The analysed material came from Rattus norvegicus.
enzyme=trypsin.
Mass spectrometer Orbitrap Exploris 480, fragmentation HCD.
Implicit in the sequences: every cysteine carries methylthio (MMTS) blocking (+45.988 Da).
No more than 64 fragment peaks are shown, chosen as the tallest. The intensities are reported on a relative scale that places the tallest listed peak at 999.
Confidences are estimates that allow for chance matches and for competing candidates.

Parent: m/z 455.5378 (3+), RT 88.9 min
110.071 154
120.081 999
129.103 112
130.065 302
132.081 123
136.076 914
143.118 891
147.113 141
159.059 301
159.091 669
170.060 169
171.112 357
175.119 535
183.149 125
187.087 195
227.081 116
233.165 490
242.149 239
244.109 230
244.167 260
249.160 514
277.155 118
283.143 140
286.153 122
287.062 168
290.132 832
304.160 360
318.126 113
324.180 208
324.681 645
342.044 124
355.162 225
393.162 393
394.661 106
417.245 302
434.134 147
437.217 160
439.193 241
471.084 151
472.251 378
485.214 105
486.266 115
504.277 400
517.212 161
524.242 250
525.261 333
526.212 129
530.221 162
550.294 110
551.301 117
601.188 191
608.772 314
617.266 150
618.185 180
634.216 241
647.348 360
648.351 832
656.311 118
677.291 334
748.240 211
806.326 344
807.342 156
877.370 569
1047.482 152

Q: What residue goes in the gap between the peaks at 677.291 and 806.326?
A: The observed gap, 129.035, agrees with the residue mass of glutamate (E), 129.043.

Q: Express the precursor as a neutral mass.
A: 1363.592 Da [(m/z − 1.00728) × 3].

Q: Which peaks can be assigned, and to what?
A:
* 147.113 = y1 +K
* 244.167 = y2 +P
* 393.162 = y3 +C
* 530.221 = y4 +H
* 677.291 = y5 +F
* 806.326 = y6 +E
* 877.370 = y7 +A
* 439.193 = y7^2
* 1047.482 = y9 +GL
* 524.242 = y9^2
* 318.126 = b2 +MW
* 129.103 = y1-H2O
* 394.661 = y6-H2O^2
* 608.772 = y10-NH3^2
* 290.132 = a2
* 242.149 = GLA internal
* 434.134 = FHC internal
* 485.214 = AEFH internal
* 110.071 = immonium H
* 120.081 = immonium F
* 159.091 = immonium W

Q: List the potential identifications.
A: MWGLAEFHCPK 98%

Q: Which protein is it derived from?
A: Shiftless antiviral inhibitor of ribosomal frameshifting protein homolog (Shfl, Q5RJN4), residues 147 to 157; it is shared, with other genes numbering 1.

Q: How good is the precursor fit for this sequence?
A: Theory gives m/z 455.5365; the error is then +2.9 ppm.

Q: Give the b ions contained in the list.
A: b2.